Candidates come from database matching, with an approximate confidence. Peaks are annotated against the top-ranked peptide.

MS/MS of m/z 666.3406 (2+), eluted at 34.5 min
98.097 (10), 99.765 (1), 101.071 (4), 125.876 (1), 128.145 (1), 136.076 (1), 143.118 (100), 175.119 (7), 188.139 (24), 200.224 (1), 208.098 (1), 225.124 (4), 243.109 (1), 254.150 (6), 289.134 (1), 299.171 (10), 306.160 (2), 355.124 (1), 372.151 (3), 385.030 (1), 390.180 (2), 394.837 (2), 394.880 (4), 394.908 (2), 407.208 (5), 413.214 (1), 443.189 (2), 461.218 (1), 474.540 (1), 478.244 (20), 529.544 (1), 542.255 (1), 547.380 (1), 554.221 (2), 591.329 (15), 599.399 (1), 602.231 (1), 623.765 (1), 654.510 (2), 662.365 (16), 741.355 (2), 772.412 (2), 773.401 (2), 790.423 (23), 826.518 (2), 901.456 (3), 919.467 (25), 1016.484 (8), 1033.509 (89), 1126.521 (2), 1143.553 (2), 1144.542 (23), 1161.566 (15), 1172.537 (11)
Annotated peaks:
* 175.119 = y1
* 306.160 = y2
* 407.208 = y3
* 478.244 = y4
* 591.329 = y5
* 662.365 = y6
* 790.423 = y7
* 919.467 = y8
* 1033.509 = y9
* 1161.566 = y10
* 299.171 = b2
* 413.214 = b3
* 542.255 = b4
* 741.355 = b6
* 289.134 = y2-NH3
* 390.180 = y3-NH3
* 461.218 = y4-NH3
* 772.412 = y7-H2O
* 773.401 = y7-NH3
* 901.456 = y8-H2O
* 1016.484 = y9-NH3
* 1143.553 = y10-H2O
* 1144.542 = y10-NH3
* 143.118 = a1
* 243.109 = int. QN
* 372.151 = int. QNE
* 443.189 = int. NEQA
* 101.071 = Q immonium
Top hit: [+57.0215]-LQNEQAIATMR
Confidence in the match: 0.85
Other contenders: nothing close
Error: +0.2 ppm | Intensity explained: 82% | Backbone bonds with an ion: 10 of 10 | Measured neutral mass: 1330.667 Da | Stretches of unproven order: none

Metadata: Material from Schistosoma mansoni was analysed. Recorded for this sample: material: esophageal fragment; time: adult, 45 days after mouse infection. Cleavage enzyme: trypsin.